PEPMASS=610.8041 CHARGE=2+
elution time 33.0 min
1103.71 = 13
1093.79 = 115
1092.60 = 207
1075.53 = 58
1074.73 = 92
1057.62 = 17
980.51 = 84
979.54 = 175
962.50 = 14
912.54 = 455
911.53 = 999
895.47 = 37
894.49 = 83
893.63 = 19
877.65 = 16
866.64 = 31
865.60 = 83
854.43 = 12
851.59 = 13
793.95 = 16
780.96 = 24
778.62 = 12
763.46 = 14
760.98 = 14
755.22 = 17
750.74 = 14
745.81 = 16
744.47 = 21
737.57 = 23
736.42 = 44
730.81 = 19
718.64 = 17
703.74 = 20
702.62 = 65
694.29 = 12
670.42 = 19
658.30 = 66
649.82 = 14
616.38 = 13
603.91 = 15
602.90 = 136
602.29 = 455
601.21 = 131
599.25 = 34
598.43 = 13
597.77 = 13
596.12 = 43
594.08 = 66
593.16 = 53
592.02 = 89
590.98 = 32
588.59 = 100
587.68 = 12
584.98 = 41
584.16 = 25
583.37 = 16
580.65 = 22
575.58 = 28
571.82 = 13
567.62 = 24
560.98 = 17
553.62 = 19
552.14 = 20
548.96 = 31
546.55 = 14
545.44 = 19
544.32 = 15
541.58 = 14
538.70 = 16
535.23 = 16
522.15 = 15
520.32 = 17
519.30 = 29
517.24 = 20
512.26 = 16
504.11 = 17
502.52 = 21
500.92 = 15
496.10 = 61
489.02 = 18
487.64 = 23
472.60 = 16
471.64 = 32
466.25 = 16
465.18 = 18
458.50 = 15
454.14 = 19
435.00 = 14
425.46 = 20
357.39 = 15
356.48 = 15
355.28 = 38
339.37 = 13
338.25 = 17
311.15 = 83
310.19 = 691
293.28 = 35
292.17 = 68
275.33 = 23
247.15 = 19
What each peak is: 310.19 [y2], 588.59 [y4], 702.62 [y5], 865.60 [y6], 979.54 [y7], 1092.60 [y8], 519.30 [b4], 911.53 [b7], 1074.73 [b8], 502.52 [b4-NH3], 894.49 [b7-NH3], 602.29 [parent-H2O^2], 703.74 [y5+i], 866.64 [y6+i], 895.47 [b7-NH3+i], 912.54 [b7+i], 980.51 [y7+i], 1093.79 [y8+i]
Assignment: KLNYNYDYK (prob. 0.99)
Modified residues: none
Elemental formula: C57H81N13O17
Calculated mass: 1219.5873 Da
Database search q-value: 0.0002

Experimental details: This sample is of Acidithiobacillus caldus origin. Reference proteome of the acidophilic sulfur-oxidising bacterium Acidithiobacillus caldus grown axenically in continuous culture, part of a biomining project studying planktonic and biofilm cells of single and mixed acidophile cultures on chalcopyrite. Sample conditions: strain: DSM 8584; genome: GCF_000175575.2; setting: axenic continuous culture, 38 °C; medium: Mackintosh basal salt medium with 5 mM potassium tetrathionate, pH 2.0. Peptides were produced with trypsin as the protease. Fragment spectra were generated by CID and measured on LTQ Orbitrap Elite. MS2 resolution: low (0.5 m/z tolerance).